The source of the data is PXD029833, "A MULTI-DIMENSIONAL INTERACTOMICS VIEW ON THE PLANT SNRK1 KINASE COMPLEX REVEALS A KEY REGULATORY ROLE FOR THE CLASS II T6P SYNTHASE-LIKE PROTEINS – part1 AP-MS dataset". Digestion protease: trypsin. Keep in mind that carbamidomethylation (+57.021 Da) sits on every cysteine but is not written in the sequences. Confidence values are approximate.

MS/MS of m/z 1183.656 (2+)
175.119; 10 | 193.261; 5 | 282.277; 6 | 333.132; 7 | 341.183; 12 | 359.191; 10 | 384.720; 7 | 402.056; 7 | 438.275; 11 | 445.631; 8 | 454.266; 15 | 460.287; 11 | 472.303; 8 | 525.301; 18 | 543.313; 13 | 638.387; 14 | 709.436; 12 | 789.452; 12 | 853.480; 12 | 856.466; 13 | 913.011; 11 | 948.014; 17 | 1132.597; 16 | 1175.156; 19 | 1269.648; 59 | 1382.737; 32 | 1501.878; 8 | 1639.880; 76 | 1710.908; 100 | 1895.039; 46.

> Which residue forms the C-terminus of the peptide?
That is arginine (R).

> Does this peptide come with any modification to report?
No reportable modification.

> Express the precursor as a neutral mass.
The value is 2365.297 Da, the product of (m/z − 1.00728) and 2.

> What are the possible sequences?
ATVSIAIAGSIIHNTQSLELATR (confidence 0.99)

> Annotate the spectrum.
175.12 (y1), 460.29 (y4), 789.45 (y7), 1132.60 (y10), 1269.65 (y11), 1382.74 (y12), 1639.88 (y15), 1710.91 (y16), 1895.04 (y18), 948.01 (y18^2), 359.19 (b4), 543.31 (b6), 341.18 (b4-H2O), 454.27 (b5-H2O), 525.30 (b6-H2O), 638.39 (b7-H2O), 709.44 (b8-H2O), 853.48 (b10-H2O), 1175.16 (precursor-NH3^2)

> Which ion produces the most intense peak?
The signal at m/z 1710.908 is annotated y16: the last 16 residues (AGSIIHNTQSLELATR), charge 1+.

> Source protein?
(thale cress) hypothetical protein (AT9943_LOCUS19557, A0A7G2FF39), residues 98 to 120; it is shared, with other genes numbering 4.